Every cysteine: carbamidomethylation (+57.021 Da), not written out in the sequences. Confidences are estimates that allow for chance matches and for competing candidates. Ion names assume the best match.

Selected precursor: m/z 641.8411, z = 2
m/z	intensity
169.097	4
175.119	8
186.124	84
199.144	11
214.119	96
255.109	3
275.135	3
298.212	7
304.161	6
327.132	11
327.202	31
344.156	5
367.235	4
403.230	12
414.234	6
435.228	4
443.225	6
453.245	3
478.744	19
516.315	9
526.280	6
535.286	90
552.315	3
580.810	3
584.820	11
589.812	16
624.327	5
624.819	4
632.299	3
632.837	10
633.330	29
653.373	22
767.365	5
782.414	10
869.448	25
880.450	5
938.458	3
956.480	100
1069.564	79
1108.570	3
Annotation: 956.480 y(8); 214.119 b(2); 535.286 y(9)^2; 186.124 a(2); 1069.564 y(9); 327.202 b(3); 633.330 prec-NH3^2; 869.448 y(7); 653.373 y(5); 478.744 y(8)^2; 403.230 y(3); 584.820 y(10)^2; 632.837 prec-H2O^2; 782.414 y(6); 516.315 y(4); 175.119 y(1); 414.234 b(4); 304.161 y(2); 526.280 y(9)-H2O^2; 880.450 b(8); 767.365 b(7); 435.228 y(7)^2; 1108.570 b(10)
Peptide candidates:
  NVISSEHIVER - 99%
Mods: none | Precursor error: -0.1 ppm | Share of listed intensity explained: 87% | Bond coverage: 10 of 10 | Residues whose order the peaks leave open: none

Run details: The sample: run type: standard. Fragment ions were generated by HCD. The peptides are synthetic standards.